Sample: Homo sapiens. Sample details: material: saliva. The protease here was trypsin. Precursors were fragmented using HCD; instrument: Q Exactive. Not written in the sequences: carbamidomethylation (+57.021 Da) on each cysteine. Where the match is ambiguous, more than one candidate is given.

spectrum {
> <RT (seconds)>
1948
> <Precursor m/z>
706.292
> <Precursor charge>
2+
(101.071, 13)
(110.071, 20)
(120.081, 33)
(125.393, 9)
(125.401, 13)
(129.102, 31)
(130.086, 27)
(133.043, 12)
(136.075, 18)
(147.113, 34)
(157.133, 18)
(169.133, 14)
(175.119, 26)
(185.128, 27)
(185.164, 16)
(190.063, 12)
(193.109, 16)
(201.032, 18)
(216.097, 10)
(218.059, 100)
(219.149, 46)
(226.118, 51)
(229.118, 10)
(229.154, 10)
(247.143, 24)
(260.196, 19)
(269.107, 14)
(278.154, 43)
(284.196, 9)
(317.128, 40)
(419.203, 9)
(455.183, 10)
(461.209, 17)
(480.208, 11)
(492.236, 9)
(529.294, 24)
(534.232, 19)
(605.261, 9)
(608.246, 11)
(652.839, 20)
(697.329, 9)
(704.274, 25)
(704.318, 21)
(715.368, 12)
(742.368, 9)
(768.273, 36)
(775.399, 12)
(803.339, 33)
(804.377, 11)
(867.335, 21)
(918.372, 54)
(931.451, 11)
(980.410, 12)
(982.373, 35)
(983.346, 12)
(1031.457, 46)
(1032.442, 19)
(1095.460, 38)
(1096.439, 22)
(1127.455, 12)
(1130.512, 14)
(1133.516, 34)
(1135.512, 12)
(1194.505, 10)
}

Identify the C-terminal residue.
It is arginine (R).

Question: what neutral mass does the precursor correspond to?
Mass (neutral) 1410.569 Da, computed as (m/z − 1.00728) × 2.

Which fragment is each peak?
175.119 (y1 +R) | 461.209 (y5) | 608.246 (y6 +M[Oxidation]) | 768.273 (y7 +C) | 867.335 (y8 +V) | 982.373 (y9 +D) | 1095.460 (y10 +L) | 1194.505 (y11 +V) | 218.059 (b2 +GC) | 317.128 (b3 +V) | 704.274 (y7-CH4SO) | 918.372 (y9-CH4SO) | 1031.457 (y10-CH4SO) | 190.063 (a2) | 133.043 (Imm-C(cam))

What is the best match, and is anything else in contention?
GCVLDVCM[Oxidation]GGGDR
Probability: 99%

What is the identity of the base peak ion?
m/z 218.059 is labelled b2, which refers to the first 2 residues (GC), charge 1+.

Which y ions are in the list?
y1, y5, y6, y7, y8, y9, y10 and y11.